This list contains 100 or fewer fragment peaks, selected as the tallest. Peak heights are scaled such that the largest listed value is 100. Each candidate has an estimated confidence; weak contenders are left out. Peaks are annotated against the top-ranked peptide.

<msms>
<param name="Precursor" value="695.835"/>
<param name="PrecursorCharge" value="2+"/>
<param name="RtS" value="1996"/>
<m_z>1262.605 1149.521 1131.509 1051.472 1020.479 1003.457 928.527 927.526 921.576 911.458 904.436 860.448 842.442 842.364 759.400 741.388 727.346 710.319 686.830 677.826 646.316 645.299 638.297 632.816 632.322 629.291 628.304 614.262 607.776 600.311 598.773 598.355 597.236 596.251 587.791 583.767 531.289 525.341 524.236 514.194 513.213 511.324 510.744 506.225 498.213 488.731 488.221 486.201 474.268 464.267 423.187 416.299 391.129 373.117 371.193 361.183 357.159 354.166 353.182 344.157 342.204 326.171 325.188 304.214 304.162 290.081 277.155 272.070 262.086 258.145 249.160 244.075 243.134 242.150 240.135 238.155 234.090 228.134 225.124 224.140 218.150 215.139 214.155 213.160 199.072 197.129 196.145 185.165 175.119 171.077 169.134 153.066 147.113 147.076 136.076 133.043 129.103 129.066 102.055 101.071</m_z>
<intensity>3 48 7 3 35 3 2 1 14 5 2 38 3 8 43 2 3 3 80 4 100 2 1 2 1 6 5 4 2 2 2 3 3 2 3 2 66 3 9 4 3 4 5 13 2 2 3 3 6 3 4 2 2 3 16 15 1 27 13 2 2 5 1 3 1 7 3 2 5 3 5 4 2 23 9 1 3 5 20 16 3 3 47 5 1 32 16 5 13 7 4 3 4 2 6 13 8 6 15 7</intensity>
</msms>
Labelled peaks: 175.12 [y_1] | 304.16 [y_2] | 361.18 [y_3] | 474.27 [y_4] | 531.29 [y_5] | 646.32 [y_6] | 759.40 [y_7] | 860.45 [y_8] | 1020.48 [y_9] | 510.74 [y_9^2] | 1149.52 [y_10] | 1262.61 [y_11] | 242.15 [b_2] | 371.19 [b_3] | 344.16 [y_3-NH3] | 628.30 [y_6-H2O] | 629.29 [y_6-NH3] | 741.39 [y_7-H2O] | 842.44 [y_8-H2O] | 1003.46 [y_9-NH3] | 1131.51 [y_10-H2O] | 224.14 [b_2-H2O] | 225.12 [b_2-NH3] | 353.18 [b_3-H2O] | 354.17 [b_3-NH3] | 513.21 [b_4-H2O] | 514.19 [b_4-NH3] | 614.26 [b_5-H2O] | 727.35 [b_6-H2O] | 842.36 [b_7-H2O] | 101.07 [a_1] | 214.16 [a_2] | 686.83 [precursor-H2O^2] | 197.13 [int. TI-H2O] | 215.14 [int. TI] | 228.13 [int. GIG] | 234.09 [int. C[Carbamidomethyl]T-CO] | 243.13 [int. LE] | 244.08 [int. C[Carbamidomethyl]T-H2O] | 262.09 [int. C[Carbamidomethyl]T] | 272.07 [int. EC[Carbamidomethyl]-H2O] | 290.08 [int. EC[Carbamidomethyl]] | 373.12 [int. EC[Carbamidomethyl]T-H2O] | 391.13 [int. EC[Carbamidomethyl]T] | 102.06 [immonium E] | 133.04 [immonium C(cam)]
Suggested sequence: QLEC[Carbamidomethyl]TIN[Deamidated]GIGER, very strong, 99%
Modified residues: carbamidomethylation on C4 and deamidation on N7
Formula: C56H95N17O22S
Theoretical neutral mass: 1389.6558 Da
Explained intensity: 79%
Backbone bonds with an ion: 11 of 11
Order not shown by the fragments: none

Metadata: The biological material was derived from Synechocystis sp. PCC 6803 substr. GT-I. Sample details: strain: PCC 6803 substrain GT-I; material: cells; medium: BG-11; setting: turbidostat photobioreactor, artificial day-night light regime, 7% CO2. Digest: trypsin. Instrument: Q Exactive HF, HCD.